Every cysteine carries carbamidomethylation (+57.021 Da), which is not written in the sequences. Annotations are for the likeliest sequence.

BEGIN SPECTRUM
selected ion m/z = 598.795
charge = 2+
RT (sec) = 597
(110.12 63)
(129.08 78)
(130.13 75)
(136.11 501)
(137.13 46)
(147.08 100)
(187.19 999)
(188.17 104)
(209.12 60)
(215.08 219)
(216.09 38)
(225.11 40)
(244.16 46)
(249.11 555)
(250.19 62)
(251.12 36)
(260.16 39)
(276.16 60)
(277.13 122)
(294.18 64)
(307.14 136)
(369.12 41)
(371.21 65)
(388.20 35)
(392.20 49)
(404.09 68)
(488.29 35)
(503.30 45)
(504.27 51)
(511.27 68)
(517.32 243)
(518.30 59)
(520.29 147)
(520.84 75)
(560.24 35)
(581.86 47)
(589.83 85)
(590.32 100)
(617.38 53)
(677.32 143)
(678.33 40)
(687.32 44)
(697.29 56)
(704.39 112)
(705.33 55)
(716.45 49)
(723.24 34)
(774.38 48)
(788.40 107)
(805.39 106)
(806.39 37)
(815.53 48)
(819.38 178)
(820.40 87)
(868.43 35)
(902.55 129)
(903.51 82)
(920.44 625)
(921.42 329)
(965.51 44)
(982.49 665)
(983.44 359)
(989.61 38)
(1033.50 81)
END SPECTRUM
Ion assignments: 187.19 a2+; 982.49 y8+; 920.44 b8-NH3+; 136.11 imm Y; 983.44 y8+ iso1; 921.42 b8-NH3+ iso1; 215.08 b2+; 819.38 y7+; 677.32 b6-NH3+; 704.39 y6+; 590.32 y5+; 147.08 y1+; 820.40 y7+ iso1; 589.83 prec-H2O++; 1033.50 b9-NH3+; 129.08 y1-H2O+; 371.21 y3-H2O+; 705.33 y6+ iso1; 503.30 y4+; 687.32 y6-NH3+; 965.51 y8-NH3+; 678.33 b6-NH3+ iso1; 260.16 y2+
Candidates:
1) TIYDNSNEIK (confidence 0.99)
Modified residues: none; Precursor neutral mass: 1195.575 Da; Order not shown by the fragments: T1-I2, N7-E8

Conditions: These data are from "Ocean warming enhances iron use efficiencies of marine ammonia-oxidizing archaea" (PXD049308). The specimen is from Nitrosopumilus maritimus SCM1. Digestion protease: trypsin. The data come from Orbitrap Fusion. Expect fragment mass errors of up to 0.5 m/z.